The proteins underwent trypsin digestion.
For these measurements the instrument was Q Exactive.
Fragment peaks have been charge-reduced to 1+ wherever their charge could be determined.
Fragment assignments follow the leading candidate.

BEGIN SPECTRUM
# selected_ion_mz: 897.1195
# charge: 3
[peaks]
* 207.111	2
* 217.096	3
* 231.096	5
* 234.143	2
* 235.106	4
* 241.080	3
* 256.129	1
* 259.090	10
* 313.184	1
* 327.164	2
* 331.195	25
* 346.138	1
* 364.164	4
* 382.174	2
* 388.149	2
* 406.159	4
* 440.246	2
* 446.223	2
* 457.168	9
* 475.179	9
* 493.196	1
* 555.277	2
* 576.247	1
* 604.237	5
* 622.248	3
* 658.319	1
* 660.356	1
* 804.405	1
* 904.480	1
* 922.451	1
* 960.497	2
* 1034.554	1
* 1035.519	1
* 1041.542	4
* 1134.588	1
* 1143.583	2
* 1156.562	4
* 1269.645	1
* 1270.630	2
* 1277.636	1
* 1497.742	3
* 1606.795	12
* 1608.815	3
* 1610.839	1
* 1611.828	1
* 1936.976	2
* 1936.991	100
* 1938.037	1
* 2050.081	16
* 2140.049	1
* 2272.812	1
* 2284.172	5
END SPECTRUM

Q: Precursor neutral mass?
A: The value is 2688.337 Da, the product of (m/z − 1.00728) and 3.

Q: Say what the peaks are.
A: {"234.14": "y2 +SK", "331.20": "y3 +P", "446.22": "y4 +D", "660.36": "y6 +TL", "904.48": "y8 +ML", "1041.54": "y9 +H", "1156.56": "y10 +D", "1269.65": "y11 +L", "1497.74": "y13 +DL", "1610.84": "y14 +L", "1936.99": "y18", "2050.08": "y19 +I", "2284.17": "y21 +SF", "259.09": "b2 +EE", "406.16": "b3 +F", "493.20": "b4 +S", "313.18": "y3-H2O", "960.50": "y18-NH3 2+", "241.08": "b2-H2O", "388.15": "b3-H2O", "475.18": "b4-H2O", "622.25": "b5-H2O", "231.10": "a2", "207.11": "internal FS-CO", "217.10": "internal FS-H2O", "235.11": "internal FS", "256.13": "internal PSA", "327.16": "internal PSAA", "364.16": "internal FSF-H2O", "382.17": "internal FSF", "440.25": "internal PSAAL", "555.28": "internal PSAALD"}

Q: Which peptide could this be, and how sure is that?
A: EEFSFIPSAALDLLDHMLTLDPSK, confident

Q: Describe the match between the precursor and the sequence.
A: Calculated m/z 897.1192 implies an error of +0.4 ppm.